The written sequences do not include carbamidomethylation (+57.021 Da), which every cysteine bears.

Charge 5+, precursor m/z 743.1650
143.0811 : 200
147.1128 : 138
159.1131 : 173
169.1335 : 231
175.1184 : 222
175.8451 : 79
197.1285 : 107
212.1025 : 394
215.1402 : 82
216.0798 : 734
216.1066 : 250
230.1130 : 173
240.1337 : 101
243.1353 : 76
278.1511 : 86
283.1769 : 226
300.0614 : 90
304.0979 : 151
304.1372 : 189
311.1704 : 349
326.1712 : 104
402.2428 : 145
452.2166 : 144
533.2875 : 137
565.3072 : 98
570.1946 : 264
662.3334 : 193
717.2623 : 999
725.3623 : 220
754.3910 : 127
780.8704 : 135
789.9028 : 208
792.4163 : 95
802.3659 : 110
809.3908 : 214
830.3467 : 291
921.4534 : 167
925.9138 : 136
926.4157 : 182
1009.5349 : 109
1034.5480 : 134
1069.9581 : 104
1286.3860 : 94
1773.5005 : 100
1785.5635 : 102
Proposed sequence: AASVPVEFQEHHLSEVQNMASEEKLEQVLSSMK
Assignment confidence: highly likely, 90%
PTMs: none
Matched intensity: 28%
Bonds covered: 11 of 32
From protein: Isocitrate dehydrogenase [NAD] subunit beta, mitochondrial (IDH3B, O77784)
Protein positions: 73-105
Taxon: Bos taurus
Neutral mass: 3710.789 Da
Residues the ladder does not order: V4-M19, S21-K24, Q27-V28
Assigned peaks:
143.0811 : 200 b2
147.1128 : 138 y1
159.1131 : 173 unassigned
169.1335 : 231 unassigned
175.1184 : 222 unassigned
175.8451 : 79 unassigned
197.1285 : 107 unassigned
212.1025 : 394 b3-H2O
215.1402 : 82 unassigned
216.0798 : 734 unassigned
216.1066 : 250 unassigned
230.1130 : 173 b3
240.1337 : 101 unassigned
243.1353 : 76 unassigned
278.1511 : 86 y2
283.1769 : 226 unassigned
300.0614 : 90 unassigned
304.0979 : 151 unassigned
304.1372 : 189 unassigned
311.1704 : 349 b4-H2O
326.1712 : 104 int PVE
402.2428 : 145 unassigned
452.2166 : 144 y4
533.2875 : 137 unassigned
565.3072 : 98 y5
570.1946 : 264 unassigned
662.3334 : 193 unassigned
717.2623 : 999 unassigned
725.3623 : 220 unassigned
754.3910 : 127 y13^2+
780.8704 : 135 unassigned
789.9028 : 208 y14^2+
792.4163 : 95 y7
802.3659 : 110 unassigned
809.3908 : 214 unassigned
830.3467 : 291 unassigned
921.4534 : 167 y8
925.9138 : 136 unassigned
926.4157 : 182 unassigned
1009.5349 : 109 unassigned
1034.5480 : 134 y9
1069.9581 : 104 unassigned
1286.3860 : 94 unassigned
1773.5005 : 100 unassigned
1785.5635 : 102 unassigned
Further peaks fit a co-eluting peptide: HGMDEFISSNPCNFDHASLFEMVQR (4+), giving 175.1184 = y1, 402.2428 = y3, 533.2875 = y4, 570.1946 = b5, 717.2623 = b6, 809.3908 = y6, 830.3467 = b7

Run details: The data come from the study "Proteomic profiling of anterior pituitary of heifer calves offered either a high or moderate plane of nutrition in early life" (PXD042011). The origin of the sample is Bos taurus. Sample conditions: material: anterior pituitary; time: 21 weeks of age. The sample was digested using trypsin. Data were collected with HCD fragmentation on Q Exactive HF.